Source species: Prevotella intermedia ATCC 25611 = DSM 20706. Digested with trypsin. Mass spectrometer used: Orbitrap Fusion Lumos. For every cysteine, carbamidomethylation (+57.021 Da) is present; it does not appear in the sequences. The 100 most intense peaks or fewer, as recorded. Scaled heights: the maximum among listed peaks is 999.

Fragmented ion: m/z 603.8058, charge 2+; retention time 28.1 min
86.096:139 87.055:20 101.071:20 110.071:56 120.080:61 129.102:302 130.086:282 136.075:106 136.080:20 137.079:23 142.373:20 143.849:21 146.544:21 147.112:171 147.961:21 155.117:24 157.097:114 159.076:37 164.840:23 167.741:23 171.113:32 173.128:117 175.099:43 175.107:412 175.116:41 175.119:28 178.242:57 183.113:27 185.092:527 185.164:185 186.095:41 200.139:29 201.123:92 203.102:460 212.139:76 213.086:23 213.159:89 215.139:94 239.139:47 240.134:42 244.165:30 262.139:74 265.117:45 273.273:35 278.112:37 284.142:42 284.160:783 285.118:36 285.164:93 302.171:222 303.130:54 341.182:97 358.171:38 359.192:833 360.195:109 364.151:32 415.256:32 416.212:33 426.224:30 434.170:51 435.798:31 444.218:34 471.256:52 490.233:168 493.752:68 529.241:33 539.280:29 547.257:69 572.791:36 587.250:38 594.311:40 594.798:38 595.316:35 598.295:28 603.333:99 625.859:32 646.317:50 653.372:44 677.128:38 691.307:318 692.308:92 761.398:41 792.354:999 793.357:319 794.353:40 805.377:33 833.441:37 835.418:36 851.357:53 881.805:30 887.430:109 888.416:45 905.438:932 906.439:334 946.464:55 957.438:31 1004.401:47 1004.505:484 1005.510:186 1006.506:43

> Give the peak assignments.
147.11: y1, 262.14: y2, 359.19: y3, 490.23: y4, 691.31: y6, 792.35: y7, 905.44: y8, 1004.51: y9, 203.10: b2, 302.17: b3, 415.26: b4, 129.10: y1-H2O, 130.09: y1-NH3, 341.18: y3-H2O, 587.25: y5-NH3, 887.43: y8-H2O, 888.42: y8-NH3, 444.22: y8-H2O++, 493.75: y9-H2O++, 185.09: b2-H2O, 284.16: b3-H2O, 175.11: a2, 594.80: parent-H2O++, 173.13: int(TV-CO), 183.11: int(TV-H2O), 185.16: int(VL-CO), 201.12: int(TV), 213.09: int(PD), 213.16: int(VL), 215.14: int(LT), 285.12: int(TSN-H2O), 303.13: int(TSN), 416.21: int(LTSN), 434.17: int(TSNM), 86.10: L/I immonium, 87.06: N immonium, 186.10: b2-H2O isotope, 285.16: b3-H2O isotope, 360.20: y3 isotope, 692.31: y6 isotope, 793.36: y7 isotope, 906.44: y8 isotope, 1005.51: y9 isotope, 1006.51: y9 2nd isotope

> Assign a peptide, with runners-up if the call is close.
TTVLTSNMPDK (almost certain, 99%)